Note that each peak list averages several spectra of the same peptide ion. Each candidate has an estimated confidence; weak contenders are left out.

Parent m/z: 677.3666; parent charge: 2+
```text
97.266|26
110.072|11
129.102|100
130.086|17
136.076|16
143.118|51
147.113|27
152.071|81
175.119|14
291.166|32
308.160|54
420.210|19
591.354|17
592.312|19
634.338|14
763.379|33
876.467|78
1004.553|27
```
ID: GIY[Oxidation]KLETIEGSK 0.80; else GIY[Oxidation]KLETLEGSK 0.15
Peak identities for the leading candidate: y1-H2O (129.10) | y8 (876.47) | internal Y[Oxidation]K (308.16) | a2 (143.12) | y7 (763.38) | y3 (291.17) | y9 (1004.55) | y1 (147.11) | y4 (420.21) | y10 2+ (592.31) | b5 (591.35) | y1-NH3 (130.09) | imm(Y) (136.08) | y6 (634.34)

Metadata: Organism of origin: Escherichia coli. Peptides were fragmented with HCD.